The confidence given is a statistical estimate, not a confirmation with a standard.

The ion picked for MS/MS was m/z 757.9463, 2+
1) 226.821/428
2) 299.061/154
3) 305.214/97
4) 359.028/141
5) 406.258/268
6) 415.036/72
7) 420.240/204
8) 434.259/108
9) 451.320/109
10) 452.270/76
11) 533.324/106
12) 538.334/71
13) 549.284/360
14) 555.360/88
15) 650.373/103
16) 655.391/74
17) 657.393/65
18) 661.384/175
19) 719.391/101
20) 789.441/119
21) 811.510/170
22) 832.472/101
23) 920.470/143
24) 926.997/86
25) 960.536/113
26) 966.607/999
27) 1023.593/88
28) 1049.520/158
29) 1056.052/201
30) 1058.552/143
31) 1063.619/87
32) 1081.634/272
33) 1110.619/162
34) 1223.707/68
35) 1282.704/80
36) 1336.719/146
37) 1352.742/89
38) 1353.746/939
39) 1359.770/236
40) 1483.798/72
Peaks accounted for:
555.360 y5
966.607 y9
1081.634 y10 +N[Deamidated]
434.259 b1 +[TMTpro]-E
549.284 b2 +N[Deamidated]
719.391 b4 +GI
832.472 b5 +L
960.536 b6 +Q
538.334 y5-17
406.258 a1
305.214 cleaved tag
ID: [TMTpro]-EN[Deamidated]GILQPIVAR - very high
PTMs: a TMTpro tag on the N-terminus and deamidation on N2
Formula: C61[13C]7H116N16[15N]2O20
Intensity explained: 35%
Backbone bonds with an ion: 5 of 10
Source protein: Chromosome partitioning protein (parB, Q6MGM0)
Observed mass: 1513.878 Da
Order not shown by the fragments: G3-I4, P7-R11

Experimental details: Proteins were subjected to digestion with trypsin. Instrument used: Orbitrap Fusion Lumos.